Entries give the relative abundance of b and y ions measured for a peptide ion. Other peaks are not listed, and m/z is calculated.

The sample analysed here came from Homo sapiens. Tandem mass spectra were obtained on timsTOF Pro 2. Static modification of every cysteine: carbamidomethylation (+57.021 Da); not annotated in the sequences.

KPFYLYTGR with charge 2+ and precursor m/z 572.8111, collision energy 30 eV
{"mz": 496.251, "int": 80} y4, {"mz": 609.336, "int": 100} y5, {"mz": 772.399, "int": 91} y6, {"mz": 812.434, "int": 60} b6, {"mz": 919.467, "int": 59} y7, {"mz": 1016.520, "int": 62} y8

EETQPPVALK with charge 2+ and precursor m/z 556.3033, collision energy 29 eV
{"mz": 259.092, "int": 46} b2, {"mz": 331.234, "int": 31} y3, {"mz": 360.140, "int": 31} b3, {"mz": 488.199, "int": 33} b4, {"mz": 527.355, "int": 43} y5, {"mz": 624.408, "int": 100} y6,
{"mz": 752.466, "int": 37} y7, {"mz": 781.373, "int": 29} b7, {"mz": 853.514, "int": 35} y8, {"mz": 982.557, "int": 22} y9

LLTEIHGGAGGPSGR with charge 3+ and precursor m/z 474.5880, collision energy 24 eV
{"mz": 426.707, "int": 44} y10^2, {"mz": 475.259, "int": 95} b10^2, {"mz": 483.249, "int": 73} y11^2, {"mz": 530.268, "int": 73} y6, {"mz": 598.294, "int": 87} y13^2, {"mz": 654.836, "int": 45} y14^2,
{"mz": 658.327, "int": 68} y8, {"mz": 715.348, "int": 100} y9, {"mz": 852.407, "int": 36} y10

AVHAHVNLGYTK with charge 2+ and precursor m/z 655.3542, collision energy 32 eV
{"mz": 248.160, "int": 34} y2, {"mz": 308.172, "int": 38} b3, {"mz": 379.209, "int": 87} b4, {"mz": 411.224, "int": 45} y3, {"mz": 468.245, "int": 76} y4, {"mz": 516.268, "int": 12} b5,
{"mz": 615.336, "int": 56} b6, {"mz": 695.372, "int": 12} y6, {"mz": 729.379, "int": 45} b7, {"mz": 794.441, "int": 100} y7, {"mz": 842.463, "int": 38} b8, {"mz": 899.485, "int": 58} b9,
{"mz": 931.500, "int": 13} y8, {"mz": 1002.537, "int": 37} y9, {"mz": 1062.548, "int": 41} b10, {"mz": 1139.596, "int": 37} y10, {"mz": 1163.596, "int": 39} b11

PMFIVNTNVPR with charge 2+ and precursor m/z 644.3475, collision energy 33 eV
{"mz": 229.101, "int": 43} b2, {"mz": 272.172, "int": 35} y2, {"mz": 371.240, "int": 22} y3, {"mz": 376.169, "int": 64} b3, {"mz": 485.283, "int": 52} y4, {"mz": 489.253, "int": 3} b4,
{"mz": 586.331, "int": 42} y5, {"mz": 588.321, "int": 26} b5, {"mz": 700.374, "int": 83} y6, {"mz": 702.364, "int": 26} b6, {"mz": 799.442, "int": 100} y7, {"mz": 912.526, "int": 90} y8,
{"mz": 917.455, "int": 17} b8, {"mz": 1016.523, "int": 5} b9, {"mz": 1059.595, "int": 21} y9, {"mz": 1190.635, "int": 38} y10

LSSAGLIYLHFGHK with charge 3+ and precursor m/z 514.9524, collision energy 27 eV
{"mz": 341.193, "int": 32} y3, {"mz": 416.214, "int": 55} b5, {"mz": 451.238, "int": 57} y7^2, {"mz": 488.262, "int": 45} y4, {"mz": 507.780, "int": 88} y8^2, {"mz": 529.298, "int": 73} b6,
{"mz": 564.322, "int": 55} y9^2, {"mz": 592.832, "int": 56} y10^2, {"mz": 625.320, "int": 65} y5, {"mz": 628.351, "int": 62} y11^2, {"mz": 671.867, "int": 44} y12^2, {"mz": 698.872, "int": 67} b13^2,
{"mz": 715.383, "int": 100} y13^2, {"mz": 738.405, "int": 57} y6, {"mz": 901.468, "int": 67} y7, {"mz": 1014.552, "int": 58} y8, {"mz": 1184.657, "int": 40} y10

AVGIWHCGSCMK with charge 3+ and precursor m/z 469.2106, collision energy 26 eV
{"mz": 278.153, "int": 22} y2, {"mz": 438.184, "int": 40} y3, {"mz": 440.167, "int": 52} y7^2, {"mz": 525.216, "int": 25} y4, {"mz": 533.207, "int": 46} y8^2, {"mz": 582.237, "int": 32} y5,
{"mz": 618.260, "int": 100} y10^2, {"mz": 667.794, "int": 42} y11^2, {"mz": 742.268, "int": 38} y6, {"mz": 879.327, "int": 18} y7, {"mz": 1065.406, "int": 16} y8